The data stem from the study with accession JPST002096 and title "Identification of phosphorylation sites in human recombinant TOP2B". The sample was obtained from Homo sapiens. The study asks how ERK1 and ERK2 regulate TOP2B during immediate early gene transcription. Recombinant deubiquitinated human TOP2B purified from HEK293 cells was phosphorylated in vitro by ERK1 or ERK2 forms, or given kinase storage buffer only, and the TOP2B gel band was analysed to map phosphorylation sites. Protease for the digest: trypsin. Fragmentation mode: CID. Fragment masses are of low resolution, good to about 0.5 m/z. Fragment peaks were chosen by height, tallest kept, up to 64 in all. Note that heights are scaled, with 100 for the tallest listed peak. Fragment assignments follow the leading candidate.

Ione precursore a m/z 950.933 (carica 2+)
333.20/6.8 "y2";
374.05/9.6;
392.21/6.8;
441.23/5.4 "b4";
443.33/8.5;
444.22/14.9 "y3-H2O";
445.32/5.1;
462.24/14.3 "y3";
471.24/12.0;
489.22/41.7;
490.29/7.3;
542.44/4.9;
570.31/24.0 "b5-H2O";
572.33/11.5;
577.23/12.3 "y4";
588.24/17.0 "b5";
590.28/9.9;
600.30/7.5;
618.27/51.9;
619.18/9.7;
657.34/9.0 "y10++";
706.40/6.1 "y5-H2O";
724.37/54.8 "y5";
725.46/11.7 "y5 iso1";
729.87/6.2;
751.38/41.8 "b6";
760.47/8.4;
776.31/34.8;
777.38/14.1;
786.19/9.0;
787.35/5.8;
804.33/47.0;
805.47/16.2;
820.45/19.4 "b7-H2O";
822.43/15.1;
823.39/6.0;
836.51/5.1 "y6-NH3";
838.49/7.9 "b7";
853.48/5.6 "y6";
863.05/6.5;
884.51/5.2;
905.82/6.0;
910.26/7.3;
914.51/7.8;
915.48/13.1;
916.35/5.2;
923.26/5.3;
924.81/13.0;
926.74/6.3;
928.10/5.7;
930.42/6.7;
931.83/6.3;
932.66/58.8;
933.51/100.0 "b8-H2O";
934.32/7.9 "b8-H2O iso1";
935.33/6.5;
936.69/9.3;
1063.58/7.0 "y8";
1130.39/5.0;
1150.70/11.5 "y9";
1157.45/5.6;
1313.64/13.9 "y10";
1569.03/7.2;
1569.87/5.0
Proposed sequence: (pyro)-QELSFYSIPEFDEWK - very high, 99%
Elemental formula: C91H121N17O28
Calculated mass: 1899.8567 Da
Cleavages seen: 9 of 14
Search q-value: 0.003